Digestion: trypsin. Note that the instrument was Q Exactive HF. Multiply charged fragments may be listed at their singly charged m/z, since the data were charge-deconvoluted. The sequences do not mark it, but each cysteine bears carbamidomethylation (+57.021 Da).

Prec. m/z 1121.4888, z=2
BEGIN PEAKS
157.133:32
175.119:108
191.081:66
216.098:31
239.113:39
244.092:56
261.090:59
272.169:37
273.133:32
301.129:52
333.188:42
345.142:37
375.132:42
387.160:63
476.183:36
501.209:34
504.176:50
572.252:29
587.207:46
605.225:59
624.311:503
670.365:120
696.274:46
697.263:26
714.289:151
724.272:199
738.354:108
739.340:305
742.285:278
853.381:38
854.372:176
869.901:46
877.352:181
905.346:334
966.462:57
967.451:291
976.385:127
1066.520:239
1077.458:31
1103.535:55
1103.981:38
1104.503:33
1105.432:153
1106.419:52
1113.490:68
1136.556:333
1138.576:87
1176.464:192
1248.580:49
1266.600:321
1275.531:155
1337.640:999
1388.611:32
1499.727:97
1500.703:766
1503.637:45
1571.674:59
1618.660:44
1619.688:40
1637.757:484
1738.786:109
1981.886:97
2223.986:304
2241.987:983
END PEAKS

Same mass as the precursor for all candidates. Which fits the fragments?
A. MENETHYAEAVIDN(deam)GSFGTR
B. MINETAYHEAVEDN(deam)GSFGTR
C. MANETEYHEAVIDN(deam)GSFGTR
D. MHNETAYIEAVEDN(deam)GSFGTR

A fits best. Matched fragment ions of the b and y series: 27 for A, 8 for B, 15 for C and 8 for D.

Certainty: high
Fragment matches:
ion	m/z
y1	175.119
int. EN-CO	216.098
int. TH	239.113
int. EN	244.092
b2	261.090
int. HY-CO	273.133
int. HY	301.129
y3	333.188
int. NET	345.142
b3	375.132
a4	476.183
int. HYAE	501.209
b4	504.176
b5-H2O	587.207
b5	605.225
y6	624.311
a6	714.289
b6-H2O	724.272
y7	739.340
b6	742.285
y8	854.372
y16 2+	869.901
a7	877.352
b7	905.346
y9	967.451
b8	976.385
y10	1066.520
b9	1105.432
b10	1176.464
y12-H2O	1248.580
y12	1266.600
b11	1275.531
y13	1337.640
b12	1388.611
y14	1500.703
b13	1503.637
b14	1618.660
y15	1637.757
y16	1738.786
y18	1981.886
precursor	2241.987